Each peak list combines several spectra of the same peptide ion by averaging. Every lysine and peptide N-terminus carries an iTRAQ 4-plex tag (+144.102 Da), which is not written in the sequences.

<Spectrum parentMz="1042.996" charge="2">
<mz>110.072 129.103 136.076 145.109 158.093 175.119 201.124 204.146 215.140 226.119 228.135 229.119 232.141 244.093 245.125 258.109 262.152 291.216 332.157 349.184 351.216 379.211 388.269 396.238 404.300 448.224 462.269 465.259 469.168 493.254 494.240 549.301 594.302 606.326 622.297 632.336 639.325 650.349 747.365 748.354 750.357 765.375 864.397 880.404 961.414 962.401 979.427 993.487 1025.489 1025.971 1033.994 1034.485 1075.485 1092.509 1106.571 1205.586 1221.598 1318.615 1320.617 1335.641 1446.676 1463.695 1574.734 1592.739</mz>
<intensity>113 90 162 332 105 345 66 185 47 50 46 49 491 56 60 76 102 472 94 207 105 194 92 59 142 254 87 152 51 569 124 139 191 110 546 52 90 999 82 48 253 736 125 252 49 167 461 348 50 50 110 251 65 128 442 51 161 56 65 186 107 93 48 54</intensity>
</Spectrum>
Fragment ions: 175.119 y_1, 262.152 y_2, 349.184 y_3, 462.269 y_4, 549.301 y_5, 650.349 y_6, 765.375 y_7, 880.404 y_8, 993.487 y_9, 1106.571 y_10, 1221.598 y_11, 1335.641 y_12, 1463.695 y_13, 1592.739 y_14, 232.141 b_1, 379.211 b_2, 493.254 b_3, 622.297 b_4, 750.357 b_5, 864.397 b_6, 979.427 b_7, 1092.509 b_8, 1205.586 b_9, 1320.617 b_10, 158.093 y_1-NH3, 245.125 y_2-NH3, 332.157 y_3-NH3, 632.336 y_6-H2O, 747.365 y_7-H2O, 748.354 y_7-NH3, 1318.615 y_12-NH3, 1446.676 y_13-NH3, 1574.734 y_14-H2O, 961.414 b_7-H2O, 962.401 b_7-NH3, 1075.485 b_8-NH3, 204.146 a_1, 351.216 a_2, 465.259 a_3, 594.302 a_4, 1033.994 p-H2O^2+, 1034.485 p-NH3^2+, 201.124 int(SL), 229.119 int(DI), 244.093 int(NE), 258.109 int(EQ), 145.109 tag ion
Putative peptide: SFNEQNDILDDTSLSSR
Chance of being right: 99%
Mods: only the fixed ones | Formula: C83[13C]3H137N24[15N]O35 | Calculated mass: 2083.9780 Da | Explained intensity: 83% | Bond coverage: 16 of 16

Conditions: Sample from Plasmodium falciparum. The fragmentation method was HCD.